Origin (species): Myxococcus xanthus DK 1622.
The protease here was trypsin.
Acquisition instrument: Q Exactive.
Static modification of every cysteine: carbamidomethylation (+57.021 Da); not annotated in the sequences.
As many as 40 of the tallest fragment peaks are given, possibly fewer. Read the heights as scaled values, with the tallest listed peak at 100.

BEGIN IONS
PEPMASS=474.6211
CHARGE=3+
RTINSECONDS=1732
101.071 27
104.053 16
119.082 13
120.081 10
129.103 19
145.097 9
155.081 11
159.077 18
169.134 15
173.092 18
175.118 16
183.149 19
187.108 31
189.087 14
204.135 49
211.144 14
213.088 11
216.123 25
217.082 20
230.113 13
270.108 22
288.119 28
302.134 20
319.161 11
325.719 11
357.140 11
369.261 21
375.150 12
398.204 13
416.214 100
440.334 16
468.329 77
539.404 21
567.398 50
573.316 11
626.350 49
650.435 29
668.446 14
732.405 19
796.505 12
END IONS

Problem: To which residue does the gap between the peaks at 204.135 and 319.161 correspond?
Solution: The gap comes to 115.026. The residue that fits is aspartate (D), residue mass 115.027.

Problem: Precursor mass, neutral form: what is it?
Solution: A neutral mass of 1420.841 Da follows from (m/z − 1.00728) × 3.

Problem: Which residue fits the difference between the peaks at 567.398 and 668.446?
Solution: Measured gap 101.048 versus residue mass 101.048: a match to threonine (T).

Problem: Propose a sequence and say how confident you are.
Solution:
  RLVVVTQPLPDGK | 99%

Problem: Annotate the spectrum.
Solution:
y(4): 416.214
b(4): 468.329
b(5): 567.398
y(2): 204.135
y(6): 626.350
y(2)-NH3: 187.108
b(6)-H2O: 650.435
Imm-Q: 101.071
PDG internal: 270.108
a(5): 539.404
b(3): 369.261
y(3)-NH3: 302.134
PL-CO internal: 183.149
y(1)-H2O: 129.103
a(4): 440.334
b(6): 668.446
PL internal: 211.144
TQ internal: 230.113
y(4)-H2O: 398.204
b(7): 796.505
b(6)-H2O++: 325.719
PD internal: 213.088
y(3): 319.161

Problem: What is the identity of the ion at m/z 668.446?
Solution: That peak, m/z 668.446, is b(6): the first 6 residues (RLVVVT), charge 1+.